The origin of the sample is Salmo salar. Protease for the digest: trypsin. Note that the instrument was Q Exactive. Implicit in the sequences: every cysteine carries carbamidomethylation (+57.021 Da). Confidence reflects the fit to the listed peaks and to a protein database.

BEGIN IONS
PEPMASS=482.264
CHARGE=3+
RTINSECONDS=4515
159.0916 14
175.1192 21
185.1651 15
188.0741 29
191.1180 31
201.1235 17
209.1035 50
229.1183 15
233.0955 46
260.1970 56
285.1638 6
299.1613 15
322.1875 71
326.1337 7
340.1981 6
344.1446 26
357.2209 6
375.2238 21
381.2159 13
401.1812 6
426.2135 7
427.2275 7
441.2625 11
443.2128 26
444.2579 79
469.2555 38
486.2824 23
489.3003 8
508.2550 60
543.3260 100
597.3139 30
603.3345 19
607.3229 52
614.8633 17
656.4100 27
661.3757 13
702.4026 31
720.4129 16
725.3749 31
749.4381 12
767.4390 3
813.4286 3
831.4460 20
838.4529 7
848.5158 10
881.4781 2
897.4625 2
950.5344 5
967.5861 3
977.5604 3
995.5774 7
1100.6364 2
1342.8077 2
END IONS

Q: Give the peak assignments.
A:
* 175.1192 = y1
* 508.2550 = y4
* 607.3229 = y5
* 720.4129 = y6
* 209.1035 = b2
* 322.1875 = b3
* 469.2555 = b4
* 597.3139 = b5
* 299.1613 = b5^2
* 725.3749 = b6
* 838.4529 = b7
* 444.2579 = y4-CH4SO
* 543.3260 = y5-CH4SO
* 656.4100 = y6-CH4SO
* 702.4026 = y6-H2O
* 831.4460 = y7-NH3
* 441.2625 = a4

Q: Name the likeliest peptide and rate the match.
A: AHLFQQLVSM(ox)VR
Estimated confidence: 99%

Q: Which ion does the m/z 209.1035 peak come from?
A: Ion b2 is the peak at m/z 209.1035: the first 2 residues (AH), charge 1+.

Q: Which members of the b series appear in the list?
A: b2, b3, b4, b5, b6 and b7.

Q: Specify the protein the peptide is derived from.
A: Apolipoprotein B-100 (LOC123723740, A0A1S3M8S7), residues 331 to 342; number of other genes with the same peptide: 1.

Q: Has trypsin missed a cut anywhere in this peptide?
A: Zero.